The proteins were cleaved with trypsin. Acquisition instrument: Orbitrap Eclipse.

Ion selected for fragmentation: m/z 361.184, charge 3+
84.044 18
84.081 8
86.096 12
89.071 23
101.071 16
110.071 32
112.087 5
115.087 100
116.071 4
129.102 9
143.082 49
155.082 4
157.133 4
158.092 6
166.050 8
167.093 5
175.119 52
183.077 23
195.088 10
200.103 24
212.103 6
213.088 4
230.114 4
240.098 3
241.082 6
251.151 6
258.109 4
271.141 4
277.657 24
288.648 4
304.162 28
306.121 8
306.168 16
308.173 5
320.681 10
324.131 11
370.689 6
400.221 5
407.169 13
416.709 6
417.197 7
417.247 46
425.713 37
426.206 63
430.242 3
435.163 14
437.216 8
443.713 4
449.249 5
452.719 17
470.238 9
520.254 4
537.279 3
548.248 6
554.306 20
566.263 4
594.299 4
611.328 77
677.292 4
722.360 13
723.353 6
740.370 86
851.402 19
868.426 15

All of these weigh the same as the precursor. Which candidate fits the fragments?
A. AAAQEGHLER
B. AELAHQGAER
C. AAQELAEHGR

A. Count the b and y ions that match: 12 for A, 2 for B and 5 for C.

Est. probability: 99%
Fragment ions: {"115.087": "a2", "740.370": "y6", "611.328": "y5", "426.206": "y7-NH3^2", "175.119": "y1", "143.082": "b2", "417.247": "y3", "425.713": "y7-H2O^2", "110.071": "Imm-H", "304.162": "y2", "277.657": "y4^2", "200.103": "int(AQ)", "554.306": "y4", "851.402": "y7-NH3", "84.044": "Imm-E-H2O", "101.071": "Imm-Q", "306.168": "y5^2", "868.426": "y7", "722.360": "y6-H2O", "86.096": "Imm-L/I", "324.131": "int(EGH)", "195.088": "int(GH)", "470.238": "y8^2", "306.121": "int(EGH-H2O)", "437.216": "int(EGHL)", "370.689": "y6^2", "251.151": "int(HL)", "158.092": "y1-NH3", "400.221": "y3-NH3", "167.093": "int(GH-CO)", "308.173": "int(GHL)", "112.087": "Imm-R-NH3", "594.299": "y5-NH3", "258.109": "int(QE)", "230.114": "int(QE-CO)", "271.141": "int(AAQ)", "240.098": "int(QE-H2O)", "537.279": "y4-NH3"}